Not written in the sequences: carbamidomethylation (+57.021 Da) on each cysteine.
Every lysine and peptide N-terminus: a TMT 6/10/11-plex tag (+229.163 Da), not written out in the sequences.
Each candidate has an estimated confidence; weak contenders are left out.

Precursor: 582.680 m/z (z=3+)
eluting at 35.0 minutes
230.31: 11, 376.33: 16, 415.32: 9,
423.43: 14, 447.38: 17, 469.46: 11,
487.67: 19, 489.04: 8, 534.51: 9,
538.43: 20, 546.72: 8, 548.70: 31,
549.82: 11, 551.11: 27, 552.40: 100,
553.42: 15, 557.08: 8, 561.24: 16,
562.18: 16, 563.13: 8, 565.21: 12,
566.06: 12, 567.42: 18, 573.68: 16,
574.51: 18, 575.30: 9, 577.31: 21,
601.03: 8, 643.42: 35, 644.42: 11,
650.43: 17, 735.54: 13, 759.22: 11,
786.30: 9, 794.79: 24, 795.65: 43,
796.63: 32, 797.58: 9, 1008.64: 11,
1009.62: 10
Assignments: [(376.33, "y1+"), (423.43, "b3++"), (447.38, "y2+"), (552.40, "b5++"), (601.03, "b6++"), (643.42, "y4+"), (644.42, "y4+ isotope"), (650.43, "b7++")]
Likeliest peptide: EKEEEPVAK [very strong, 99%]
Modifications: only the fixed ones
Chemical formula: C69[13C]12H135N14[15N]3O24
Intensity explained: 30%
Cleavages seen: 5 of 8
Source protein: Abasic site processing protein HMCES (HMCES, Q96FZ2)
Species: Homo sapiens
Observed mass: 1745.018 Da

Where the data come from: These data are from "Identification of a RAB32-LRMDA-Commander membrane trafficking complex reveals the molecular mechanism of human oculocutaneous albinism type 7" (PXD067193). Species of origin: Homo sapiens. Experimental condition: material: GFP-trap pulldown from cultured cells; treatment: GFP-trap pull-down; method: TMT 10plex, high-pH fractionated, SPS-MS3, Proteome Discoverer result file. Proteins were digested with trypsin. Dissociation method: CID. Fragment masses are of low resolution, good to about 0.5 m/z.